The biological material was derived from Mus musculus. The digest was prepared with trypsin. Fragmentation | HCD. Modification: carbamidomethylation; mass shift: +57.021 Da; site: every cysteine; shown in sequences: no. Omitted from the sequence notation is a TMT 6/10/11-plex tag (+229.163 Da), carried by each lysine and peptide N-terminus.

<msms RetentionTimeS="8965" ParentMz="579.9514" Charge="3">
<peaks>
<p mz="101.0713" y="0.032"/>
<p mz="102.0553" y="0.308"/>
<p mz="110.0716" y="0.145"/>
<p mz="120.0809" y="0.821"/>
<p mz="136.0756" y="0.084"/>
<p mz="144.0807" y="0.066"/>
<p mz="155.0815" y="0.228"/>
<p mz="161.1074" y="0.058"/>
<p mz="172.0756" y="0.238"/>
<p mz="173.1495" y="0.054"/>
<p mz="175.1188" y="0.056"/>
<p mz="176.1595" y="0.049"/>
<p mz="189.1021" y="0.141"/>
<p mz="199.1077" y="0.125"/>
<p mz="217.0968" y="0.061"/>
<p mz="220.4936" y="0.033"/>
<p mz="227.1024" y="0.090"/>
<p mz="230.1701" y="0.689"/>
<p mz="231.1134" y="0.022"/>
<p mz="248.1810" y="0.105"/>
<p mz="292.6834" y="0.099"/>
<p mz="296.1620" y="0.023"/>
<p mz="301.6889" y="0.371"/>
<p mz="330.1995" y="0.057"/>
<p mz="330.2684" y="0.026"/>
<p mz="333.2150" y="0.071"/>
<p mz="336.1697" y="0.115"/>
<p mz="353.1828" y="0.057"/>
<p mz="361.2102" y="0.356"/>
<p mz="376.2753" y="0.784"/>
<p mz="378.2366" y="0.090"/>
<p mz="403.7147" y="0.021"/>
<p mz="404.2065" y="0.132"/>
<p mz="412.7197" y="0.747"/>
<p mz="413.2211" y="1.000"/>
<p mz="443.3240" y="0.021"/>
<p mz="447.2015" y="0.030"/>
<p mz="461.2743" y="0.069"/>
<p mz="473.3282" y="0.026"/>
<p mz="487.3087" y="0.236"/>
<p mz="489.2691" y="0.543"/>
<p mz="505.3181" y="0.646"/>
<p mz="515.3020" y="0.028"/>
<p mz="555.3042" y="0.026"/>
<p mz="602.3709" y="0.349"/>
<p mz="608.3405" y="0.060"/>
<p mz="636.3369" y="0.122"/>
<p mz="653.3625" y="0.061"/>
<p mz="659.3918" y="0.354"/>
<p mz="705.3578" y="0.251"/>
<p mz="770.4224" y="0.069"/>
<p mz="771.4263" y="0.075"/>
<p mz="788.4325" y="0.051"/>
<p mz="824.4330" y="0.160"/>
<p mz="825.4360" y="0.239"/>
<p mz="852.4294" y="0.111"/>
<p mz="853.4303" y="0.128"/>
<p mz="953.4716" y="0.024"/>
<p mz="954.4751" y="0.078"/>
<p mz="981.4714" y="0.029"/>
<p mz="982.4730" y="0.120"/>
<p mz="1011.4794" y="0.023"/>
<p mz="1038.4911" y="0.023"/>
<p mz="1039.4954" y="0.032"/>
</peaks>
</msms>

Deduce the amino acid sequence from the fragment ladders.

Precursor neutral mass is 1736.832 Da (m/z 579.9514, charge state 3+).

y ions: C-terminus first, starting mass water plus a proton (19.018):
y1 376.2753: +357.2575 = K(+229.16)
y2 505.3181: +129.0428 = E
y3 602.3709: +97.0528 = P
y4 659.3918: +57.0209 = G
y5 788.4325: +129.0407 = E
The gap from the last y ion to the whole peptide (MH+) is 949.41, which corresponds to a gap (residues unknown)

From the N-terminus, the b series, with one proton (1.007) as its origin:
b1 361.2102: +360.2029 = M with the terminal +229.16
b2 489.2691: +128.0589 = Q
b3 636.3369: +147.0678 = F

Across the two ladders, b 636.3369 to the complement of y 788.4325: 314.08 = a gap (residues unknown)

The steps fix MQF(314.08 Da)EGPEK, where a mass stands for residues that they leave open.

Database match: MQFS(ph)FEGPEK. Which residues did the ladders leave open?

Gap 314.08 -> S(ph)F (314.067)
Whole peptide: calculated 1736.825 Da, measured 1736.832.

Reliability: almost certain
Marked peaks: Imm-F 120.0809 | y1 376.2753 | tag ion 230.1701 | y2 505.3181 | b2 489.2691 | y3++ 301.6889 | b1 361.2102 | y4 659.3918 | y3 602.3709 | Imm-E 102.0553 | b4-H3PO4 705.3578 | y2-H2O 487.3087 | internal GP 155.0815 | internal PE-CO 199.1077 | b3 636.3369 | b5-H3PO4 852.4294 | y3-H2O++ 292.6834 | internal PE 227.1024 | a1 333.2150 | a2 461.2743 | y5-H2O 770.4224 | a3 608.3405 | y4++ 330.1995 | y5 788.4325 | Imm-Q 101.0713 | b6-H3PO4 981.4714 | b7-H3PO4 1038.4911